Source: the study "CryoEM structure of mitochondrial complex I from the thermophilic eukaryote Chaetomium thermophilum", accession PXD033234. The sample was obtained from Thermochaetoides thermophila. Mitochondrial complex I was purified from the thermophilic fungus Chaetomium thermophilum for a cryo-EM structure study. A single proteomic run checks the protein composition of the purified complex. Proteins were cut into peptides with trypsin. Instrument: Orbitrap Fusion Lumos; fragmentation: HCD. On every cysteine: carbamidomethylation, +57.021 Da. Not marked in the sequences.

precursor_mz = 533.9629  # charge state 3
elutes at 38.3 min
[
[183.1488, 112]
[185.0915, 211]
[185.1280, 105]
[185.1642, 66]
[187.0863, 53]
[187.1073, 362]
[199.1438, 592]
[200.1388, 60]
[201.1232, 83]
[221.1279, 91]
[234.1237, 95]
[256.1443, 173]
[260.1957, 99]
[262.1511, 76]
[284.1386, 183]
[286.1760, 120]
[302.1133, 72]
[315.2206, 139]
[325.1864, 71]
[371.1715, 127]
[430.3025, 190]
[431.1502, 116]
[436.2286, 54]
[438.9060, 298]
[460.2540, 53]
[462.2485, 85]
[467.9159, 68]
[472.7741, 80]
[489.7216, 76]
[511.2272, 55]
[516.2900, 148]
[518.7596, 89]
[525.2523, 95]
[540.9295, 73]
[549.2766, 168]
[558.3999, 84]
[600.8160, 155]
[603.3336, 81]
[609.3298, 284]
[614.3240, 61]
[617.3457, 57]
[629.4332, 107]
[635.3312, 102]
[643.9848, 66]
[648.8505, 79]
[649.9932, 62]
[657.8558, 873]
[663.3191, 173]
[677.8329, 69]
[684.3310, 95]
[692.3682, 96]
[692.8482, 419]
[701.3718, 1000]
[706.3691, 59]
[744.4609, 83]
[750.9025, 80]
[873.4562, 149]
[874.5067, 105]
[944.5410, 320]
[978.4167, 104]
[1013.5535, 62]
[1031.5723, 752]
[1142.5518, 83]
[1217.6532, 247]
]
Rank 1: VVSPWSAEDAKGLLK
Certainty: firm, 99%
Not ruled out: n/a
Molecular formula: C73H118N18O22 | Matched intensity: 68% | Bonds covered: 11 of 14 | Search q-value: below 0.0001 | Taxon: Chaetomium thermophilum | Measured neutral mass: 1598.867 Da
Interpreted peaks: internal-SP = 185.09, internal-VS = 187.11, b(2) = 199.14, internal-AK = 200.14, internal-PW-CO = 256.14, y(2) = 260.20, internal-PW = 284.14, b(3) = 286.18, y(6)(2+) = 315.22, internal-SPW = 371.17, y(4) = 430.30, y(12)(3+) = 438.91, y(13)(3+) = 467.92, y(9)(2+) = 472.77, y(10)(2+) = 516.29, y(5) = 558.40, y(11)-NH3(2+) = 600.82, y(11)(2+) = 609.33, y(6) = 629.43, y(12)-H2O(2+) = 648.85, y(12)(2+) = 657.86, y(13)-H2O(2+) = 692.37, y(13)(2+) = 701.37, y(7) = 744.46, y(14)(2+) = 750.90, y(9) = 944.54, y(10)-H2O = 1013.55, y(10) = 1031.57, y(11) = 1217.65